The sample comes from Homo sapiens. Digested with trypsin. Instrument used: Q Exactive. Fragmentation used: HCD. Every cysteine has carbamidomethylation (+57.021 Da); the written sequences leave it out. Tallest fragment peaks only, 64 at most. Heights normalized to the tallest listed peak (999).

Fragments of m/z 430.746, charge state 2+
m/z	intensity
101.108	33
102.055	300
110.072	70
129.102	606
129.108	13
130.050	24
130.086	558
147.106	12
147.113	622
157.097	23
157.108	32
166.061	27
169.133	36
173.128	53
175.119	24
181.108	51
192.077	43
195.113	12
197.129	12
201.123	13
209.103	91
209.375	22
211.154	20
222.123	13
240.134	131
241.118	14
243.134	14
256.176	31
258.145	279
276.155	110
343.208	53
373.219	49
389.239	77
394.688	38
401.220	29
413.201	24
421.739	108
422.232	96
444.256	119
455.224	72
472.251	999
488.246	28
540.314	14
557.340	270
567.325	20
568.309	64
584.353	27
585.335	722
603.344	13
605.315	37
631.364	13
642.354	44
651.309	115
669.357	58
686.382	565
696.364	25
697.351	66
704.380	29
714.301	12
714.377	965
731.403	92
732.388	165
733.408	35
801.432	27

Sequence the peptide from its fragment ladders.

Precursor m/z 430.746 at 2+ works out to 859.477 Da neutral mass.

y series (read from the C-terminus; start 19.018, water plus a proton):
y1 147.113: +128.095 = K
y2 276.155: +129.042 = E
y3 389.239: +113.084 = L/I
y5 605.315: +216.076 = a gap that may be D + T, or E + S (this step gives no order)
y6 704.380: +99.065 = V
Spacing between the final y ion and MH+: 156.10 = R

b-ion series, N-terminus onward, starting at 1.007 (a proton):
b2 256.176: +255.169 = a gap that may be R + V (this step gives no order)
b3 343.208: +87.032 = S
b4 472.251: +129.043 = E
b5 585.335: +113.084 = L/I
b6 714.377: +129.042 = E
MH+ minus water minus the last b ion: 128.10 = K

Match = RVSELEK, mass (calc.) = 859.476 Da. The ladders do not distinguish L from I.

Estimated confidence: very strong, 99%
Fragment annotation: 147.113 (y1+), 276.155 (y2+), 389.239 (y3+), 605.315 (y5+), 704.380 (y6+), 256.176 (b2+), 343.208 (b3+), 472.251 (b4+), 585.335 (b5+), 714.377 (b6+), 129.102 (y1-H2O+), 130.086 (y1-NH3+), 258.145 (y2-H2O+), 455.224 (b4-NH3+), 567.325 (b5-H2O+), 568.309 (b5-NH3+), 696.364 (b6-H2O+), 697.351 (b6-NH3+), 444.256 (a4+), 557.340 (a5+), 686.382 (a6+), 421.739 (prec-H2O++), 422.232 (prec-NH3++), 243.134 (internal EL), 101.108 (imm K), 102.055 (imm E)